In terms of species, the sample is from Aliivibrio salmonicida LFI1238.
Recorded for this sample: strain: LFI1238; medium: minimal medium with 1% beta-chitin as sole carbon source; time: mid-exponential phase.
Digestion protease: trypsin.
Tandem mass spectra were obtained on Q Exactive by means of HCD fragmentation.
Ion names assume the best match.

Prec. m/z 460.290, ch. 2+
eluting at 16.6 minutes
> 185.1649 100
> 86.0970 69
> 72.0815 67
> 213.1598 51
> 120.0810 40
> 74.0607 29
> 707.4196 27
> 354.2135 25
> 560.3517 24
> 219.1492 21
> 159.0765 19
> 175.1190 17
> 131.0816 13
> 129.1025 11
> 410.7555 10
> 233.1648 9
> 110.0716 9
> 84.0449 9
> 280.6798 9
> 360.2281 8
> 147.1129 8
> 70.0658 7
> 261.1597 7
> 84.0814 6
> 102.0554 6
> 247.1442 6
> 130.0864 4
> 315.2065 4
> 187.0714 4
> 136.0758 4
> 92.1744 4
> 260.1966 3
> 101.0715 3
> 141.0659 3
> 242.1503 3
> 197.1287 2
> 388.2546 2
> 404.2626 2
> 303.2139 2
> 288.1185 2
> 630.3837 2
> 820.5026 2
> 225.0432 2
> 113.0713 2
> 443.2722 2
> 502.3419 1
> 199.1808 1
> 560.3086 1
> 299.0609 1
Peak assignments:
m/z 175.1190: y1
m/z 303.2139: y2
m/z 404.2626: y3
m/z 560.3517: y5
m/z 280.6798: y5++
m/z 707.4196: y6
m/z 354.2135: y6++
m/z 820.5026: y7
m/z 410.7555: y7++
m/z 213.1598: b2
m/z 360.2281: b3
m/z 443.2722: y4-H2O
m/z 185.1649: a2
m/z 131.0816: int(GT-CO)
m/z 141.0659: int(GT-H2O)
m/z 159.0765: int(GT)
m/z 219.1492: int(FV-CO)
m/z 233.1648: int(LF-CO)
m/z 247.1442: int(FV)
m/z 261.1597: int(LF)
m/z 72.0815: V immonium
m/z 74.0607: T immonium
m/z 84.0814: K-NH3 immonium
m/z 86.0970: L/I immonium
m/z 120.0810: F immonium
Hits:
#1 VLFVGTKR: 99%
Calculated monoisotopic mass: 918.5651 Da
Share of listed intensity explained: 86%
Cleavages seen: 6 of 7
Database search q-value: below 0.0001
From protein: Small ribosomal subunit protein uS2 (rpsB, B6EK57)
Location: 67-74